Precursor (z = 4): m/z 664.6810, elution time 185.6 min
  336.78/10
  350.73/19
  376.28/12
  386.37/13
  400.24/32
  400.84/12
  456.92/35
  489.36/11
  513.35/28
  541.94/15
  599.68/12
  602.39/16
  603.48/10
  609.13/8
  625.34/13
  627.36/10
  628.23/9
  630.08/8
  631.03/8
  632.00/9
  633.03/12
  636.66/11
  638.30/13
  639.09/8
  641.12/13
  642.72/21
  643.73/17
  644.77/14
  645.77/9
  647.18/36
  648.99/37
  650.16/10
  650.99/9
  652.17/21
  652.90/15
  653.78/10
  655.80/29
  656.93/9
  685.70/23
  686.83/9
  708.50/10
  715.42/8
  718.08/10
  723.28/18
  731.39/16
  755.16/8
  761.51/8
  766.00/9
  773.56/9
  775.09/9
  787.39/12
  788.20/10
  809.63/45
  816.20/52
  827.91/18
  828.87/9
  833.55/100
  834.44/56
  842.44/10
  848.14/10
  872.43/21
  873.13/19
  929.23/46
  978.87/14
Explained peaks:
376.28,y1 +K[TMT6plex]
489.36,y2 +L
602.39,y3 +L
731.39,y4 +E
787.39,y9(2+)
816.20,y10(2+) +G
872.43,y11(2+) +L
929.23,y12(2+) +I
978.87,y13(2+) +V
400.24,b3(2+) +[TMT6plex]-K[TMT6plex]IV
456.92,b4(2+) +I
541.94,b6(2+) +LG
627.36,b8(2+) +GN
Possible sequences:
1. [TMT6plex]-K[TMT6plex]IVILGGNWK[TMT6plex]QELLK[TMT6plex] - confident, 99%
PTMs: a TMT 6/10/11-plex tag on the N-terminus, a TMT 6/10/11-plex tag on K1, a TMT 6/10/11-plex tag on K10 and a TMT 6/10/11-plex tag on K15 | Precursor error: -2.8 ppm | Bonds covered: 10 of 14 | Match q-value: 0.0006 | Measured neutral mass: 2654.695 Da | Order not fixed by the main ion series: K1-I2, G7-N8, W9-Q11

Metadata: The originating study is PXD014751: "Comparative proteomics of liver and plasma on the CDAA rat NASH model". The specimen is from Rattus norvegicus. Sample details: strain: Han Wistar (RjHan:WI); time: 12 weeks on diet; diet: CDAA and CSAA animals mixed in one TMT plex. Protease for the digest: trypsin. Spectra were recorded on Orbitrap Fusion Lumos using CID fragmentation. Fragment masses are of low resolution, good to about 0.5 m/z.